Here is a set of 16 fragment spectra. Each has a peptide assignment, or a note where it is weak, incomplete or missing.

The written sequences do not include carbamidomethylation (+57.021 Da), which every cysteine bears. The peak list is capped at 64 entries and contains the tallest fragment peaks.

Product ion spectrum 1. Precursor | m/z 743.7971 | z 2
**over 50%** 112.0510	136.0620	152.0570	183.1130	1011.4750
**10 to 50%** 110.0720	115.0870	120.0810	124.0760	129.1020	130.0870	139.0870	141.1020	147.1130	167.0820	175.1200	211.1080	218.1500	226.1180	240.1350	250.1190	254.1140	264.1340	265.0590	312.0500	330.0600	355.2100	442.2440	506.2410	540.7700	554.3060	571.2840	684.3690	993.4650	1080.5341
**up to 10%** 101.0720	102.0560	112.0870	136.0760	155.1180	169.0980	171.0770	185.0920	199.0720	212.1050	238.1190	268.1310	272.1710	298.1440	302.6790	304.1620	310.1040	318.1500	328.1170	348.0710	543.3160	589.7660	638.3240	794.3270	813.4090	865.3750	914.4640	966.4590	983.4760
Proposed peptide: [+42.0106]-S[+79.9663]VPS[+79.9663]TEIESHAK 95%
Elemental formula: C56H93N15O28P2 | Calculated mass: 1485.5790 Da | Explained intensity: 23% | Residues whose order the peaks leave open: S1-V2, P3-S4
Peak annotations: 102.0560 (imm. E), 110.0720 (imm. H), 129.1020 (y1-18), 130.0870 (y1-17), 147.1130 (y1), 211.1080 (b2-98), 218.1500 (y2), 355.2100 (y3), 442.2440 (y4), 540.7700 (y10-98^2+), 571.2840 (y5), 589.7660 (y10^2+), 684.3690 (y6), 813.4090 (y7), 914.4640 (y8), 983.4760 (y9-98), 1080.5341 (y10-98)

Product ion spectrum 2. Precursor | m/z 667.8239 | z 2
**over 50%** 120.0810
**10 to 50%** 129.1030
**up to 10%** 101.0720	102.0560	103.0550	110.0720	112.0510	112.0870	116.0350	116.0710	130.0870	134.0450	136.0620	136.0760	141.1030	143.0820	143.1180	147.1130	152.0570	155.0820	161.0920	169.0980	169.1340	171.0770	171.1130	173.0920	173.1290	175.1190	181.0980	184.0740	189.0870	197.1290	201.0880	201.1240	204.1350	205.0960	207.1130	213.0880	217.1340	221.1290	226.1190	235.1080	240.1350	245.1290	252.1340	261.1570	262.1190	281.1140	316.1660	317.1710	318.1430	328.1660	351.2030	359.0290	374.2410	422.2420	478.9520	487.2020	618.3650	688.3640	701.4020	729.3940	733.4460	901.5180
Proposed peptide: STFSIT[+79.9663]PFLNK 98%
Elemental formula: C59H92N13O20P | Calculated mass: 1333.6319 Da | Explained intensity: 60% | Residues whose order the peaks leave open: S1-T2, F3-T6, P7-F8
Peak annotations: 120.0810 (imm. F), 129.1030 (y1-18), 130.0870 (y1-17), 147.1130 (y1), 161.0920 (a2), 171.0770 (b2-18), 173.1290 (int(SI-28)), 189.0870 (b2), 201.1240 (int(SI)), 207.1130 (int(FS-28)), 217.1340 (int(PF-28)), 235.1080 (int(FS)), 245.1290 (int(PF)), 261.1570 (y2), 318.1430 (b3-18), 351.2030 (y6-98^2+), 374.2410 (y3), 618.3650 (y5), 701.4020 (y6-98), 901.5180 (y8-98)

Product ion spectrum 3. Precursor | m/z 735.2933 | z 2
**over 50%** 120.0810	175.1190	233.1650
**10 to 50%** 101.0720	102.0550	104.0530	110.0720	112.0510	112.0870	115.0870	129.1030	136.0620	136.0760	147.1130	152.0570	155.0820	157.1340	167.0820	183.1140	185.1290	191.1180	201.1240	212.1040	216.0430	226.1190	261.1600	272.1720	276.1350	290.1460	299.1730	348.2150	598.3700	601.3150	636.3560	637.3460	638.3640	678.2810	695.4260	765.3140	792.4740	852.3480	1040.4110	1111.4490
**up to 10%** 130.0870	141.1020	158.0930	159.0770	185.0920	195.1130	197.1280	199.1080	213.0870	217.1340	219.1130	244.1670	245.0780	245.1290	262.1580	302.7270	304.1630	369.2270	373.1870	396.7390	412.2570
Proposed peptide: IFAGMSSGS[+79.9663]FDDR 80% / IFAGMSS[+79.9663]GSFDDR 20%
Peak annotations (top candidate): 104.0530 (imm. M), 112.0870 (imm. R-17), 120.0810 (imm. F), 158.0930 (y1-17), 175.1190 (y1), 233.1650 (a2), 261.1600 (b2), 276.1350 (int(FAG)), 290.1460 (y2), 678.2810 (y6-98), 765.3140 (y7-98), 852.3480 (y8-98), 1040.4110 (y10-98), 1111.4490 (y11-98)

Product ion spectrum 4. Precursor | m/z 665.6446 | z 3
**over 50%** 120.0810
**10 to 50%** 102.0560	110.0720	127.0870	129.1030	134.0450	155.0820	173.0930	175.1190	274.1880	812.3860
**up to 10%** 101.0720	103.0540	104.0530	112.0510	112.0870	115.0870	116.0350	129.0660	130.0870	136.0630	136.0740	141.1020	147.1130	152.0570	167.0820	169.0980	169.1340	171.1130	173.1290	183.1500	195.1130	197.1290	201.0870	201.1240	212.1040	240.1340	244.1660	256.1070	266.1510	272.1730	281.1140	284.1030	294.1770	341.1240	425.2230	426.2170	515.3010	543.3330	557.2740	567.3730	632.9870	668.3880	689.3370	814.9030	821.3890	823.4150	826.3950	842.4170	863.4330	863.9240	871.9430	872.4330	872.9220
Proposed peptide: GPPPAHRPSRS[+79.9663]QEEDVR 55% / GPPPAHRPS[+79.9663]RSQEEDVR 35%
Peak annotations (top candidate): 101.0720 (imm. Q), 102.0560 (imm. E), 110.0720 (imm. H), 112.0870 (imm. R-17), 127.0870 (a2), 155.0820 (b2), 175.1190 (y1), 195.1130 (y3^2+), 266.1510 (int(PPA)), 274.1880 (y2), 632.9870 (prec-98^3+), 812.3860 (b15-98^2+), 823.4150 (y14-98^2+), 871.9430 (y15-98^2+)

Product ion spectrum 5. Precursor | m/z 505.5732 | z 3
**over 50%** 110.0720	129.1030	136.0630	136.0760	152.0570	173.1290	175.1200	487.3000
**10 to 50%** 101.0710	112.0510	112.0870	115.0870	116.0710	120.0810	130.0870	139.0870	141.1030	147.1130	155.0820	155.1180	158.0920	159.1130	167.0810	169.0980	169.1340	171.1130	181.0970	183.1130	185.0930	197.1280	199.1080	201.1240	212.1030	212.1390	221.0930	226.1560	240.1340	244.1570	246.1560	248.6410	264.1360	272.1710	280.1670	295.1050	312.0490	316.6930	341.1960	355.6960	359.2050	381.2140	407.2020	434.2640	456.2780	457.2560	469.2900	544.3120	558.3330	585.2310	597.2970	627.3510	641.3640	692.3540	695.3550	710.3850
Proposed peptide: T[+79.9663]PVTPT[+79.9663]SIAPSRK 25% / TPVT[+79.9663]PT[+79.9663]SIAPSRK 20% / T[+79.9663]PVTPTS[+79.9663]IAPSRK 15% / TPVT[+79.9663]PTS[+79.9663]IAPSRK 15%
Peak annotations (top candidate): 112.0870 (imm. R-17), 129.1030 (y1-18), 130.0870 (y1-17), 147.1130 (y1), 181.0970 (b2-98), 244.1570 (y4^2+), 280.1670 (b3-98), 381.2140 (b4-98), 469.2900 (y4-18), 487.3000 (y4), 558.3330 (y5)

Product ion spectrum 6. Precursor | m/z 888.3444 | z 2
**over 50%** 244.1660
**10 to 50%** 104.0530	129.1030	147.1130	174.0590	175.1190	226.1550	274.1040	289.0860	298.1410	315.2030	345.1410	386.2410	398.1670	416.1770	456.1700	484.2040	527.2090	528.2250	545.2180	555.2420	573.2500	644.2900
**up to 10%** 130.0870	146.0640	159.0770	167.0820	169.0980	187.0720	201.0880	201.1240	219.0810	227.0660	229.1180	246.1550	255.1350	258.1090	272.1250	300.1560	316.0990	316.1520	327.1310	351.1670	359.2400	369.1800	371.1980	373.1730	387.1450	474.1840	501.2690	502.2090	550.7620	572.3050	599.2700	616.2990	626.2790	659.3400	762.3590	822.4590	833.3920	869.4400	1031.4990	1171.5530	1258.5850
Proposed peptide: [+42.0106]-MDMSAS[+79.9663]PTACQDLAR 99%
Elemental formula: C66H111N20O29PS3 | Calculated mass: 1774.6726 Da | Explained intensity: 15% | Residues whose order the peaks leave open: M3-S6, P7-T8, C10-D12
Peak annotations: 104.0530 (imm. M), 146.0640 (a1), 174.0590 (b1), 175.1190 (y1), 246.1550 (y2), 289.0860 (b2), 359.2400 (y3), 550.7620 (y10-98^2+), 762.3590 (y6), 833.3920 (y7), 1031.4990 (y9), 1171.5530 (y11-98), 1258.5850 (y12-98)

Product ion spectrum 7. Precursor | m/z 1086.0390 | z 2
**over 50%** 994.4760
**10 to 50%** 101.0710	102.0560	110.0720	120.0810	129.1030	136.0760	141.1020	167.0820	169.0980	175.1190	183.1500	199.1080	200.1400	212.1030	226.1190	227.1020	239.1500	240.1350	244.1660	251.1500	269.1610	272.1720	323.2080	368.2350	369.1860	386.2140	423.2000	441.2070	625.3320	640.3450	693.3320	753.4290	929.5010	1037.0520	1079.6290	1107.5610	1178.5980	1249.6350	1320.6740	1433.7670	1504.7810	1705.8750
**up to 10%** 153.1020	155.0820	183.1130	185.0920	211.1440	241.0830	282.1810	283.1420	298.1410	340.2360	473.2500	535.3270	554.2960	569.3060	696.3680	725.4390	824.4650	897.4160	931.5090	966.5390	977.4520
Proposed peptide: KAS[+79.9663]VGGSAIAAALPGFGYSPNR 85% / KASVGGS[+79.9663]AIAAALPGFGYSPNR 15%
Elemental formula: C93H148N27O31P | Calculated mass: 2170.0572 Da | Explained intensity: 62% | Residues whose order the peaks leave open: K1-A2, S3-V4, G5-S7, G15-F16, G17-Y18, P20-N21
Peak annotations (top candidate): 120.0810 (imm. F), 136.0760 (imm. Y), 155.0820 (int(PG)), 167.0820 (int(SP-18)), 175.1190 (y1), 183.1130 (b2-17), 183.1500 (int(LP-28)), 185.0920 (int(SP)), 200.1400 (b2), 211.1440 (int(LP)), 212.1030 (int(PN)), 269.1610 (b3-98), 282.1810 (int(ALP)), 368.2350 (b4-98), 369.1860 (y3-17), 386.2140 (y3), 473.2500 (y4), 569.3060 (b7-98), 640.3450 (b8-98), 693.3320 (y6), 753.4290 (b9-98), 824.4650 (b10-98), 897.4160 (y8), 966.5390 (b12-98), 977.4520 (y9-17), 994.4760 (y9), 1037.0520 (prec-98^2+), 1079.6290 (b13-98), 1107.5610 (y10), 1178.5980 (y11), 1249.6350 (y12), 1320.6740 (y13), 1433.7670 (y14), 1504.7810 (y15), 1705.8750 (y18)

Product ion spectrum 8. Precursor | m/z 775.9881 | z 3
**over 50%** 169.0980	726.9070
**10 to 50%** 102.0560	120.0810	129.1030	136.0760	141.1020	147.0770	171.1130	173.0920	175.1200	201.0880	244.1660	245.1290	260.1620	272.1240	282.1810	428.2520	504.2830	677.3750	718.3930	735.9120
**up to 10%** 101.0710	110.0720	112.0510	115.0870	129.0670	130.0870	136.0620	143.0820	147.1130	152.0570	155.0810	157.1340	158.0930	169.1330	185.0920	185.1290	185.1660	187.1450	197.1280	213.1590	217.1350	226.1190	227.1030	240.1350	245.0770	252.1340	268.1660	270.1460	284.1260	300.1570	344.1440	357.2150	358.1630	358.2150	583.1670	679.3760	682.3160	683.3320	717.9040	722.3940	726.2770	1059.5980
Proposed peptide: AEAIDEVET[+79.9663]LESDDDGEPALGA 30% / AEAIDEVETLES[+79.9663]DDDGEPALGA 30%
Peak annotations (top candidate): 102.0560 (imm. E), 129.0670 (y2-18), 147.0770 (y2), 173.0920 (a2), 201.0880 (b2), 260.1620 (y3), 272.1240 (b3), 428.2520 (y5)

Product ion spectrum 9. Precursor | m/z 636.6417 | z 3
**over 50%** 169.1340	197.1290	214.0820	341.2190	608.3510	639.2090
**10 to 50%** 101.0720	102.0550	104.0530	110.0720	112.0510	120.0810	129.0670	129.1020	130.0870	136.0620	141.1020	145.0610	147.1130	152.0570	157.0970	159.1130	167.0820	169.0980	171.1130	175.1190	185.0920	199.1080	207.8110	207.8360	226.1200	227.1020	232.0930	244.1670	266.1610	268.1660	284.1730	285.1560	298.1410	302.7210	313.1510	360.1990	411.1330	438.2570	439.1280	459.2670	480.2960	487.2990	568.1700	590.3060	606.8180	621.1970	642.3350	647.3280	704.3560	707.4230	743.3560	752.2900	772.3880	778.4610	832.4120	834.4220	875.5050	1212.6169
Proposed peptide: SGSVPVAPELTSDT[+79.9663]PSRK 60% / SGSVPVAPELTS[+79.9663]DTPSRK 25%
Peak annotations (top candidate): 102.0550 (imm. E), 129.1020 (y1-18), 130.0870 (y1-17), 145.0610 (b2), 147.1130 (y1), 214.0820 (b3-18), 232.0930 (b3), 313.1510 (b4-18), 487.2990 (y4), 606.8180 (y11-98^2+), 642.3350 (y12-98^2+), 772.3880 (y7-98), 832.4120 (b17-98^2+), 1212.6169 (y11-98)

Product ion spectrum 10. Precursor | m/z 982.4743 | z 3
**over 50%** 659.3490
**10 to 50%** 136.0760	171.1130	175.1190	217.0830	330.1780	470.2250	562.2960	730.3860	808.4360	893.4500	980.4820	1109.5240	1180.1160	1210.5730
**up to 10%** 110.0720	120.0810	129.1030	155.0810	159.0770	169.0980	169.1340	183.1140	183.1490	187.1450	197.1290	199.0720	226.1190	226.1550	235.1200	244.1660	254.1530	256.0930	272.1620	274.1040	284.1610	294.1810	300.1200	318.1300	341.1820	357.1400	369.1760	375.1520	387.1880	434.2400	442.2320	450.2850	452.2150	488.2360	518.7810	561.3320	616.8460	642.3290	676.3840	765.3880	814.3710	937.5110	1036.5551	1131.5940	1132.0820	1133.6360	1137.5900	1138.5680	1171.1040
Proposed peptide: LGTDTPPVRPVS[+79.9663]AYSLTESYAPGAGTTR selected as M+1 90%
Elemental formula: C125H199N34O46P | Calculated mass: 2943.4015 Da | Explained intensity: 75% | Residues whose order the peaks leave open: L1-G2, P6-R9, P10-V11, S12-L16, G23-A24, G25-T27
Peak annotations: 136.0760 (imm. Y), 155.0810 (int(PG)), 159.0770 (int(GT)), 169.0980 (int(AP)), 169.1340 (int(PV-28)), 171.1130 (b2), 175.1190 (y1), 197.1290 (int(PV)), 199.0720 (int(TD-18)), 217.0830 (int(TD)), 226.1190 (int(APG)), 244.1660 (a3), 254.1530 (b3-18), 256.0930 (int(GTD-18)), 272.1620 (b3), 274.1040 (int(GTD)), 294.1810 (int(PPV)), 300.1200 (int(TDT-18)), 318.1300 (int(TDT)), 330.1780 (y7^2+), 369.1760 (b4-18), 375.1520 (int(GTDT)), 387.1880 (b4), 434.2400 (y4), 450.2850 (int(PPVR)), 470.2250 (b5-18), 488.2360 (b5), 562.2960 (y6), 659.3490 (y7), 730.3860 (y8), 893.4500 (y9), 937.5110 (b9), 980.4820 (y10), 1109.5240 (y11), 1133.6360 (b11), 1180.1160 (y23-98^2+), 1210.5730 (y12)

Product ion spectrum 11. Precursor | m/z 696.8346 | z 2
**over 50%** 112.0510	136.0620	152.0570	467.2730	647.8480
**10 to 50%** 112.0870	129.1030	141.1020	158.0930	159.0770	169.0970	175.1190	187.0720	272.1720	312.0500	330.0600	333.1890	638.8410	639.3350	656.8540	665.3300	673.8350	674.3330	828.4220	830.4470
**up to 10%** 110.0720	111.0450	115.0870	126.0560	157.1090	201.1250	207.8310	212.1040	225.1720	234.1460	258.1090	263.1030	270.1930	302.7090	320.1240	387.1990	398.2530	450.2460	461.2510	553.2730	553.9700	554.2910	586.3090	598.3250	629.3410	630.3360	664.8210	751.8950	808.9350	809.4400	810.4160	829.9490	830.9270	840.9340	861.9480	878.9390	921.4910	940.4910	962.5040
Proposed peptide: RLQS[+79.9663]PPATEASR 90%
Elemental formula: C54H94N19O22P | Calculated mass: 1391.6558 Da | Explained intensity: 29% | Residues whose order the peaks leave open: R1-L2, P5-E9, A10-S11
Peak annotations: 112.0870 (imm. R-17), 157.1090 (y1-18), 158.0930 (y1-17), 175.1190 (y1), 270.1930 (b2), 333.1890 (y3), 398.2530 (b3), 467.2730 (b4-98), 647.8480 (prec-98^2+), 810.4160 (y8-18), 828.4220 (y8), 962.5040 (b9-98)

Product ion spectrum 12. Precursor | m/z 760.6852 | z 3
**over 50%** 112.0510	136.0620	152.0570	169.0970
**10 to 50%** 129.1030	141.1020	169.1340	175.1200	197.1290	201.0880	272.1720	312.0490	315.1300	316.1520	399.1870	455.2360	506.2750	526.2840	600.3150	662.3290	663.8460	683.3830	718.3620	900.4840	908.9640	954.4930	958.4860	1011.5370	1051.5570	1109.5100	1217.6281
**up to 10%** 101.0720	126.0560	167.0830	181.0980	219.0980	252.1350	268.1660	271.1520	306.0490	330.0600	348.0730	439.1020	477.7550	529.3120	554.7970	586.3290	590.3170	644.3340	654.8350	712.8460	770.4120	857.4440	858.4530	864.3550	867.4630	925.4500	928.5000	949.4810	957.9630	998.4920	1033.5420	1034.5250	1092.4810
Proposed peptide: APVTATRTS[+79.9663]PS[+79.9663]PPSSPGPAVSR 55% / APVT[+79.9663]ATRTSPS[+79.9663]PPSSPGPAVSR 20% / APVTAT[+79.9663]RTSPS[+79.9663]PPSSPGPAVSR 10% / APVTATRT[+79.9663]SPS[+79.9663]PPSSPGPAVSR 5%
Peak annotations (top candidate): 141.1020 (a2), 169.0970 (b2), 175.1200 (y1), 252.1350 (int(PGP)), 268.1660 (b3), 477.7550 (y10^2+), 526.2840 (y11^2+), 529.3120 (y5), 586.3290 (y6), 683.3830 (y7), 770.4120 (y8), 857.4440 (y9), 867.4630 (b9-98), 954.4930 (y10), 957.9630 (y19-98^2+), 1033.5420 (y11-18), 1034.5250 (y11-17), 1051.5570 (y11), 1217.6281 (y13-98)

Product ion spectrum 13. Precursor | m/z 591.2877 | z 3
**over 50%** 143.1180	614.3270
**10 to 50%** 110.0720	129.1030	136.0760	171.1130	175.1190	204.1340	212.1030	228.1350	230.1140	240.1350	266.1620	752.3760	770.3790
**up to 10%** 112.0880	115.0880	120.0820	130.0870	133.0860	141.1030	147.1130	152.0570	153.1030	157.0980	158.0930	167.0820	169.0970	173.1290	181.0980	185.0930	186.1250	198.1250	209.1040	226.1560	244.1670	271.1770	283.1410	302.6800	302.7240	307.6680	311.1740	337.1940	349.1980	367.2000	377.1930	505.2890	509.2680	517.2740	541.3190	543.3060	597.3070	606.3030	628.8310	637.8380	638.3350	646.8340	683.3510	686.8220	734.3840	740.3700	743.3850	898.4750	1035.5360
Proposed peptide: AVGATPAAHKSS[+79.9663]PPSASR 90% / AVGATPAAHKS[+79.9663]SPPSASR 10%
Elemental formula: C71H119N24O27P | Calculated mass: 1770.8414 Da | Explained intensity: 67% | Residues whose order the peaks leave open: A1-V2, A4-T5, P6-S12, P14-S17
Peak annotations (top candidate): 110.0720 (imm. H), 112.0880 (imm. R-17), 129.1030 (int(VG-28)), 141.1030 (int(PA-28)), 143.1180 (a2), 153.1030 (b2-18), 157.0980 (int(VG)), 158.0930 (y1-17), 167.0820 (int(PS-18)), 169.0970 (int(PA)), 171.1130 (b2), 175.1190 (y1), 185.0930 (int(PS)), 209.1040 (int(AH)), 212.1030 (int(GAT-18)), 228.1350 (b3), 230.1140 (int(GAT)), 240.1350 (int(PAA)), 266.1620 (int(HK)), 307.6680 (y6^2+), 377.1930 (int(PAAH)), 505.2890 (int(PAAHK)), 517.2740 (y5), 614.3270 (y6), 637.8380 (y13-98^2+), 638.3350 (y13-98^2+ isotope), 683.3510 (y7-98), 686.8220 (y13^2+), 770.3790 (y8-98), 898.4750 (y9-98), 1035.5360 (y10-98)

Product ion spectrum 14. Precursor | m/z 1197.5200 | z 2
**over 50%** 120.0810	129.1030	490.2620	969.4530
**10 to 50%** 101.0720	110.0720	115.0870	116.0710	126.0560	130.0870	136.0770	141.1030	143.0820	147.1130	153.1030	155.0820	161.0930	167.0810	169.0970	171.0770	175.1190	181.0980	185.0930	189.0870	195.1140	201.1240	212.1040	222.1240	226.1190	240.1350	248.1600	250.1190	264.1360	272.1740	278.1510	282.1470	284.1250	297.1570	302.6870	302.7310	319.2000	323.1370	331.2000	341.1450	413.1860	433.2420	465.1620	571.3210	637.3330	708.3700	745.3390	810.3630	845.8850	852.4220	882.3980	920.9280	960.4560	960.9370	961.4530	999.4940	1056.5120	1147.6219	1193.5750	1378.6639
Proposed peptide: STST[+79.9663]PPSMFGQHGFGSAFGNATK 55% / STS[+79.9663]TPPSMFGQHGFGSAFGNATK 30% / S[+79.9663]TSTPPSMFGQHGFGSAFGNATK 10%
Peak annotations (top candidate): 101.0720 (imm. Q), 110.0720 (imm. H), 120.0810 (imm. F), 129.1030 (y1-18), 130.0870 (y1-17), 147.1130 (y1), 161.0930 (a2), 167.0810 (int(PS-18)), 171.0770 (b2-18), 185.0930 (int(PS)), 189.0870 (b2), 195.1140 (int(PP)), 248.1600 (y2), 264.1360 (int(PPS-18)), 282.1470 (int(PPS)), 319.2000 (y3), 413.1860 (int(PPSM)), 433.2420 (y4), 490.2620 (y5), 637.3330 (y6), 708.3700 (y7), 852.4220 (y9), 920.9280 (y18^2+), 960.4560 (y19-18^2+), 960.9370 (y19-17^2+), 969.4530 (y19^2+), 999.4940 (y10), 1056.5120 (y11), 1193.5750 (y12), 1378.6639 (y14)

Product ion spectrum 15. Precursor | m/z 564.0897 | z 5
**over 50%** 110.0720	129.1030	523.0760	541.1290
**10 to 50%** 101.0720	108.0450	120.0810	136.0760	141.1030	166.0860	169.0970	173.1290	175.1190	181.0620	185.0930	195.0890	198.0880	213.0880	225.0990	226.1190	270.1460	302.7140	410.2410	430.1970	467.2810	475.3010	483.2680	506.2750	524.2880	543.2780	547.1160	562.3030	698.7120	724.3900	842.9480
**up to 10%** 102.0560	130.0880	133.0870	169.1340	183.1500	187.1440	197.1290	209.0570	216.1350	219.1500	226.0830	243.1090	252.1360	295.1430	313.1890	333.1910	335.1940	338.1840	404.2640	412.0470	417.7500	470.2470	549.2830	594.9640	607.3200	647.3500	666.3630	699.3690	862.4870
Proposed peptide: QNPATLPPSKPAS[+79.9663]PPRAEVEGHATKR 85%
Elemental formula: C118H195N38O40P | Calculated mass: 2815.4130 Da | Explained intensity: 31% | Residues whose order the peaks leave open: Q1-N2, P3-K10, P11-S13, P14-R16, A17-E20, G21-H22, T24-K25
Peak annotations: 101.0720 (a1), 102.0560 (imm. E), 110.0720 (imm. H), 175.1190 (y1), 225.0990 (b2-18), 226.0830 (b2-17), 243.1090 (b2), 252.1360 (int(PAT-18)), 270.1460 (int(PAT)), 313.1890 (int(PSK)), 335.1940 (y6^2+), 404.2640 (y3), 410.2410 (int(PPSK)), 475.3010 (y4), 483.2680 (y13^3+), 549.2830 (y10^2+), 594.9640 (y16^3+), 607.3200 (b6-18), 724.3900 (y13^2+), 842.9480 (y16-98^2+)

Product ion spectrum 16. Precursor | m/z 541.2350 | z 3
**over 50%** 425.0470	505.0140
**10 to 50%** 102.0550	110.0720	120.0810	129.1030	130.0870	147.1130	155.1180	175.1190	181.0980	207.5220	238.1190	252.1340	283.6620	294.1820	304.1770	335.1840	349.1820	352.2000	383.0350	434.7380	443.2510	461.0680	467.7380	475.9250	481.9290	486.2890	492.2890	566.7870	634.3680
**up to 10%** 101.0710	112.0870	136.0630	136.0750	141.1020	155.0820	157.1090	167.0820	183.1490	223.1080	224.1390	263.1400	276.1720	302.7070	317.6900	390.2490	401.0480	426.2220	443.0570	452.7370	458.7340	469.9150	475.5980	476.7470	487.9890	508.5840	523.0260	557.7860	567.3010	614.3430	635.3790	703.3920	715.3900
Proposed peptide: RRPSS[+79.9663]MPGT[+79.9663]PTFK 60% / RRPS[+79.9663]SMPGT[+79.9663]PTFK 30% / RRPSS[+79.9663]MPGTPT[+79.9663]FK 5%
Peak annotations (top candidate): 112.0870 (imm. R-17), 120.0810 (imm. F), 129.1030 (y1-18), 130.0870 (y1-17), 147.1130 (y1), 157.1090 (b2^2+), 276.1720 (y2-18), 283.6620 (b5-98^2+), 294.1820 (y2), 349.1820 (b6-98^2+), 426.2220 (b8-98^2+), 492.2890 (y4), 508.5840 (prec-98^3+)

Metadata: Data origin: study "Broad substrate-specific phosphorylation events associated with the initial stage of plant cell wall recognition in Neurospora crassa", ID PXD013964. Species sampled: Neurospora crassa. The protein sample was treated with trypsin for digestion. Instrument for these spectra: Q Exactive.